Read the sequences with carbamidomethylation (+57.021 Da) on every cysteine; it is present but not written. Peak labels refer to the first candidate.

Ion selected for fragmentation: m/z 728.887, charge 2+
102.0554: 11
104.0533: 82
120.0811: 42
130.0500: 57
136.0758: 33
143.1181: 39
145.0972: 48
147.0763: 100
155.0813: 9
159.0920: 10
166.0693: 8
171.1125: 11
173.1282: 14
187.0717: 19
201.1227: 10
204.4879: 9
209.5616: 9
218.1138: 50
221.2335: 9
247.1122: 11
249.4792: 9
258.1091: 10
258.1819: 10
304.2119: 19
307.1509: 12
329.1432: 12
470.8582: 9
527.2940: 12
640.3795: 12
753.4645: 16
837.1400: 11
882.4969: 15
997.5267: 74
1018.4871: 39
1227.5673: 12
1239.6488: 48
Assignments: 147.0763 -> y1, 218.1138 -> y2, 527.2940 -> b4, 640.3795 -> b5, 753.4645 -> b6, 882.4969 -> b7, 997.5267 -> b8, 1239.6488 -> b10, 130.0500 -> y1-NH3, 329.1432 -> y3-H2O, 258.1091 -> int. QE, 102.0554 -> immonium E
Assignment: RIQEIIEDLEAQ
ID confidence: high
Elemental formula: C62H105N17O23; Theoretical neutral mass: 1455.7569 Da; Source protein: Vigilin (HDLBP, Q00341); Measured neutral mass: 1455.759 Da; Stretches of unproven order: R1-E4, L9-E10

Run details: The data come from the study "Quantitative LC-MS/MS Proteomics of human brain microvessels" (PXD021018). In terms of species, the sample is from Homo sapiens. Recorded for this sample: material: brain microvessels; extract: tryptic peptides (FASP). The digest was prepared with trypsin. Peptides were fragmented with HCD and the spectra were recorded on Q Exactive HF.